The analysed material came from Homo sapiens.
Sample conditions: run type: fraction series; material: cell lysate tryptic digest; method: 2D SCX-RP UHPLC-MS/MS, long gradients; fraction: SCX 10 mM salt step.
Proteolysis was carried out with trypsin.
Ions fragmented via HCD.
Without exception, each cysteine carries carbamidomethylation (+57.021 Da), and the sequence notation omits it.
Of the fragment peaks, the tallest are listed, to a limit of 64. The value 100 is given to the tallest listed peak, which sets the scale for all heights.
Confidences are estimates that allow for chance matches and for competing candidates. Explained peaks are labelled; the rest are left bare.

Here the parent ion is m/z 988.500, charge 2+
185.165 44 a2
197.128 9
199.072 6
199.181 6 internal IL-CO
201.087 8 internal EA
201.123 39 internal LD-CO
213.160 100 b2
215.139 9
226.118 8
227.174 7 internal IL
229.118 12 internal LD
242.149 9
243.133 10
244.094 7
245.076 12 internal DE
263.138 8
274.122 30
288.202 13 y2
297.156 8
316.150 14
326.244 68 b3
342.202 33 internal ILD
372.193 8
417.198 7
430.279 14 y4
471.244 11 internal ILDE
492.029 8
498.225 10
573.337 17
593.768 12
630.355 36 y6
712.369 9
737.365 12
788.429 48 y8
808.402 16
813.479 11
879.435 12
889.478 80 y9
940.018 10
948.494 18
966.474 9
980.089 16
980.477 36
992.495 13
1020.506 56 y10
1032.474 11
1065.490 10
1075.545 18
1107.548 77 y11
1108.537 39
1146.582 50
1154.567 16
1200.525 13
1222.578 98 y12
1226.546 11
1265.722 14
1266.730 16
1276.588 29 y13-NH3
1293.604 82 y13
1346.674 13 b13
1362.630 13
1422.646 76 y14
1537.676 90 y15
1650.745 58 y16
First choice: IVILDEADSMTSAAQ[+0.9840]AALR
Estimated confidence: almost certain, 99%
Alternative assignments: none found
Chemical formula: C83H142N22O31S | Monoisotopic mass: 1974.9932 Da | Backbone bonds with an ion: 13 of 18 | Organism: Homo sapiens | Neutral mass: 1974.985 Da | Stretches of unproven order: I1-V2, S12-A13, A14-Q15, L18-R19